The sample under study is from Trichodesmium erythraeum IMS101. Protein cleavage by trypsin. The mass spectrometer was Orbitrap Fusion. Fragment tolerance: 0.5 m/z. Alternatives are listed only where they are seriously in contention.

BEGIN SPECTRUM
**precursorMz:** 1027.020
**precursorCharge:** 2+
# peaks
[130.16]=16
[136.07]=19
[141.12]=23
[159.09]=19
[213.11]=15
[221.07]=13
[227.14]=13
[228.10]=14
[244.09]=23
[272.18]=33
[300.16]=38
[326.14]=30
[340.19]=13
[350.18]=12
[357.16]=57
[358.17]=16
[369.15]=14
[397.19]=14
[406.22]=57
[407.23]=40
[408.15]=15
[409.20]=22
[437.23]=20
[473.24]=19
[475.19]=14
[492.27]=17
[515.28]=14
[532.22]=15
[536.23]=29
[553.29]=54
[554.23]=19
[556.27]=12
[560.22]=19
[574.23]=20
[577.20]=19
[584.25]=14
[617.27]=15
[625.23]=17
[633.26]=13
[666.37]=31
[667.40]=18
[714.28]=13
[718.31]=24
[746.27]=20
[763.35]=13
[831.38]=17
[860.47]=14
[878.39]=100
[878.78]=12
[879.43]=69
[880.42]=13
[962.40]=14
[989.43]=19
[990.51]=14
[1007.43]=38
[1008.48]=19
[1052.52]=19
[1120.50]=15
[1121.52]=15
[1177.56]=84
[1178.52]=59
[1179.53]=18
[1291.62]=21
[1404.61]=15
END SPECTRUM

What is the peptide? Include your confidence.
IWGYENLGIEPDIFTSAK (0.99)

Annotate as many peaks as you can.
130.16 y1-NH3; 136.07 imm(Y); 159.09 imm(W); 272.18 a2; 300.16 b2; 357.16 b3; 358.17 b3 isotope; 406.22 y4; 492.27 a4; 536.23 y5-NH3; 553.29 y5; 554.23 y5 isotope; 666.37 y6; 746.27 b6-NH3; 763.35 b6; 860.47 y8-H2O; 878.39 y8; 989.43 y9-H2O; 1007.43 y9; 1008.48 y9 isotope; 1120.50 y10; 1177.56 y11; 1178.52 y11 isotope; 1404.61 y13

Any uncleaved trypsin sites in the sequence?
No site was missed.